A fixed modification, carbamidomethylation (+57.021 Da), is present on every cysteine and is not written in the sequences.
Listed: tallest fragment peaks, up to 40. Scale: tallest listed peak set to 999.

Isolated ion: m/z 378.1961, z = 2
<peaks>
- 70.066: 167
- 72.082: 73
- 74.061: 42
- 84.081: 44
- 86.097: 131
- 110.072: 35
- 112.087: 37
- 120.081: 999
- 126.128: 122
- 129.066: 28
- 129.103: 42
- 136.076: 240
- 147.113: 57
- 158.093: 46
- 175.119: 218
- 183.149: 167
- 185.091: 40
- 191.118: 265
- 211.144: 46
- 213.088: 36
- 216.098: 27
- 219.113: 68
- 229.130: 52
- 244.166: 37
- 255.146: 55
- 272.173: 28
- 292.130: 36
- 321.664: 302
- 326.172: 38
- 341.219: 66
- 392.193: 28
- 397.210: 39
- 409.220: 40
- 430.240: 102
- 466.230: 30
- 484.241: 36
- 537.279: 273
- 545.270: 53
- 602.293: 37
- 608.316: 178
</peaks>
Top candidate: FAGAYAR
Est. probability: 95%
Mods: none
Monoisotopic mass: 754.3762 Da
Error: +1.9 ppm
Source protein: Probable citrate synthase, mitochondrial (cts-1, P34575)
Residues: 183-189
Species: Caenorhabditis elegans
Observed mass: 754.378 Da
Peak annotations: 175.12 is y1, 409.22 is y3, 537.28 is y5, 608.32 is y6, 219.11 is b2, 158.09 is y1-NH3, 229.13 is y2-NH3, 392.19 is y3-NH3, 191.12 is a2, 129.07 is internal AG, 292.13 is internal GAY, 112.09 is immonium R-NH3, 120.08 is immonium F, 136.08 is immonium Y

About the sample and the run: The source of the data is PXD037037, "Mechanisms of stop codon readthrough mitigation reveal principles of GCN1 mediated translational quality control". Species in the dataset: Caenorhabditis elegans and Homo sapiens. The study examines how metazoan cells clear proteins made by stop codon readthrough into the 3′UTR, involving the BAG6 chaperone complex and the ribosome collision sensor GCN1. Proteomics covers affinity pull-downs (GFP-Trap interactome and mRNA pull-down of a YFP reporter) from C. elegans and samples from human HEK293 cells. Digestion was done with trypsin. Setup: Q Exactive HF, HCD.